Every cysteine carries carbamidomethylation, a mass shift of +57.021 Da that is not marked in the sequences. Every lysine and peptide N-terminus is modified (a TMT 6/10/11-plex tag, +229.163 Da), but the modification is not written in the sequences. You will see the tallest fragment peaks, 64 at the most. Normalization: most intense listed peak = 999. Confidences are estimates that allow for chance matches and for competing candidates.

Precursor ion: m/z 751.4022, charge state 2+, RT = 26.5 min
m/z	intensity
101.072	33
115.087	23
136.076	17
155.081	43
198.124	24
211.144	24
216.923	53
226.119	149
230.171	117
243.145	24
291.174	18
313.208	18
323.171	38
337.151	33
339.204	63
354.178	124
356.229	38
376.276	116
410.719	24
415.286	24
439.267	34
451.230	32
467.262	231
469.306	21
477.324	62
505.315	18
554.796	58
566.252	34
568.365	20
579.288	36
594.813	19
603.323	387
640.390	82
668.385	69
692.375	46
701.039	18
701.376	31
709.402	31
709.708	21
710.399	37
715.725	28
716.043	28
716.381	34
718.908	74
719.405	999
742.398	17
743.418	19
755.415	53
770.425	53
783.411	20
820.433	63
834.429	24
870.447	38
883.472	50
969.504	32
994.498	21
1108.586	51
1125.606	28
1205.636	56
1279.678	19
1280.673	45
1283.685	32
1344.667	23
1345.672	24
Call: M[+15.9949]GVVSDYEK
Probability: 99%
Modifications: oxidation on M1 | Molecular formula: C60[13C]8H110N12[15N]2O21S | Monoisotopic mass: 1500.7900 Da | Mass error: -0.1 ppm | Explained intensity: 41% | Backbone bonds with an ion: 7 of 8 | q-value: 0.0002 | Source protein: Ubiquitin-like modifier-activating enzyme 5 (Uba5, Q5M7A4) | Precursor neutral mass: 1500.790 Da | Residues the ladder does not order: G2-V3
Identified fragments: y1 +K = 376.276, y2 +E = 505.315, y3 +Y = 668.385, y4 +D = 783.411, y5 +S = 870.447, y6 +V = 969.504, y8 +GV = 1125.606, b5 = 719.405, b6 +D = 834.429, y8-NH3 = 1108.586, y8-NH3^2 = 554.796, b4-CH4SO = 568.365, b5-H2O = 701.376, b6-CH4SO = 770.425, precursor-H2O^2 = 742.398, imm Y = 136.076, cleaved tag = 230.171

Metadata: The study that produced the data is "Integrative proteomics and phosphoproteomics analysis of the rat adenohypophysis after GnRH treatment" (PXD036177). This sample is of Rattus norvegicus origin. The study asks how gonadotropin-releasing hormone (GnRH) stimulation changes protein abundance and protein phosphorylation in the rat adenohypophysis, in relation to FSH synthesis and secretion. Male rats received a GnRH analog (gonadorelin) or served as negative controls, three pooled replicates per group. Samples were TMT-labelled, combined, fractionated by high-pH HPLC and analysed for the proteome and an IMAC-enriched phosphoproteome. Enzyme: trypsin. These are HCD spectra acquired on Q Exactive HF.